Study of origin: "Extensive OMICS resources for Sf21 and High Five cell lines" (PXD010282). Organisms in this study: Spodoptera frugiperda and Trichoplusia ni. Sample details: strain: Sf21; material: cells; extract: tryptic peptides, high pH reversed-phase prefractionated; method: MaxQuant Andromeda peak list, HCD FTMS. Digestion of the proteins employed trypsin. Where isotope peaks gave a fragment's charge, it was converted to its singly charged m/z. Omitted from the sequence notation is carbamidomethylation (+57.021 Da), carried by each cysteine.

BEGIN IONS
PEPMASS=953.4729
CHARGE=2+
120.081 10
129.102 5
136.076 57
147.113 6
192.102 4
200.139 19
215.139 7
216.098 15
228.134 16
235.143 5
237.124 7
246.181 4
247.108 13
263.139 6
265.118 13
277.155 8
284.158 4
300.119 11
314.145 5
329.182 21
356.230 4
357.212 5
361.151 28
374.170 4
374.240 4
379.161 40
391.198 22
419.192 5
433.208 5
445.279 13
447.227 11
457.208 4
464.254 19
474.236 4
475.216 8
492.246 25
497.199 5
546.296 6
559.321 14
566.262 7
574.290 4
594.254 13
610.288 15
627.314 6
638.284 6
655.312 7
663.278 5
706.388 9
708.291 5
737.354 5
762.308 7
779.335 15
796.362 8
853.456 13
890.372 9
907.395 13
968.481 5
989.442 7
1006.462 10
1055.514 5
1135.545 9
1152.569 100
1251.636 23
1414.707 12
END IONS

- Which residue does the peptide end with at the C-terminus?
  K, lysine.

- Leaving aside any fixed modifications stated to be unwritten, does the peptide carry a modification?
  None to report.

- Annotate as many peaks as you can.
  147.113,y1
246.181,y2
374.240,y3
445.279,y4
559.321,y5
706.388,y6
853.456,y7
968.481,y8
1055.514,y9
1152.569,y10
1251.636,y11
1414.707,y12
265.118,b2
379.161,b3
492.246,b4
655.312,b5
129.102,y1-18
356.230,y3-18
357.212,y3-17
1135.545,y10-17
247.108,b2-18
361.151,b3-18
474.236,b4-18
475.216,b4-17
638.284,b5-17
737.354,b6-17
237.124,a2
464.254,a4
627.314,a5
200.139,internal NL-28
216.098,internal TN
228.134,internal NL
235.143,internal YV-28
263.139,internal YV
277.155,internal LY
284.158,internal VPS
300.119,internal PSD
314.145,internal NAQ
329.182,internal TNL
391.198,internal NLY
447.227,internal YVPS
594.254,internal PSDFF
120.081,imm F
136.076,imm Y

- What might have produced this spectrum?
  {"YTNLYVPSDFFNAQVK": 0.99}

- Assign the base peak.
  That's y10 at m/z 1152.569, in other words the last 10 residues (PSDFFNAQVK), charge 1+.